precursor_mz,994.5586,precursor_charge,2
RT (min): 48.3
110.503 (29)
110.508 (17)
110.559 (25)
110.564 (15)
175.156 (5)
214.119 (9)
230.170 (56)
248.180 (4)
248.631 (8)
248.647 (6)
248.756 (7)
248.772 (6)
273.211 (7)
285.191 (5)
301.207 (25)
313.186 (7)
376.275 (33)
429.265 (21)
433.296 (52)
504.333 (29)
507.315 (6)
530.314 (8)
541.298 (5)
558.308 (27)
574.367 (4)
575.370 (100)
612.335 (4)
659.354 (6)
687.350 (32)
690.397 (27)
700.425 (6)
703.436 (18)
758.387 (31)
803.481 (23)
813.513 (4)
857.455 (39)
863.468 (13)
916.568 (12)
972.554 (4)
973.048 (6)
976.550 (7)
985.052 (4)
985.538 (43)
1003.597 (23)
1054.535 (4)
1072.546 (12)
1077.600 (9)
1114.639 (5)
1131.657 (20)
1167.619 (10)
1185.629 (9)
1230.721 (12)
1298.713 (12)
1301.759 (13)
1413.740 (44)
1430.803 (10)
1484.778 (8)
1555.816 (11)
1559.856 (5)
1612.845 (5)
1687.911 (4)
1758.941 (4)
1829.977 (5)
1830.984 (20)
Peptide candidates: {"[TMT6plex]-AQEEAVQSLLDAAGK[TMT6plex]": "99%"}
Theoretical neutral mass: 1987.0992 Da
Bond coverage: 14 of 14
Protein: DUF488 domain-containing protein (E8L03_08595, A0ABX6NEE9)
Residues: 75-89
Measured neutral mass: 1987.103 Da
Stretches of unproven order: none
Peak identities: 376.275 (y1), 433.296 (y2), 504.333 (y3), 575.370 (y4), 690.397 (y5), 803.481 (y6), 916.568 (y7), 1003.597 (y8), 1131.657 (y9), 1230.721 (y10), 1301.759 (y11), 1430.803 (y12), 1559.856 (y13), 1687.911 (y14), 301.207 (b1), 429.265 (b2), 558.308 (b3), 687.350 (b4), 758.387 (b5), 857.455 (b6), 1072.546 (b8), 1185.629 (b9), 1298.713 (b10), 1413.740 (b11), 1484.778 (b12), 1555.816 (b13), 1612.845 (b14), 1054.535 (b8-H2O), 1167.619 (b9-H2O), 273.211 (a1), 530.314 (a3), 659.354 (a4), 230.170 (whole tag)

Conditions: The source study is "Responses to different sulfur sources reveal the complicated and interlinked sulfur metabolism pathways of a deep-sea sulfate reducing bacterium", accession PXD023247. Derived from Oceanidesulfovibrio marinus. Conditions of this sample: run type: fraction series; strain: CS1; material: cells. The digesting enzyme was trypsin. Peptides were fragmented with HCD and the spectra were recorded on Q Exactive Plus.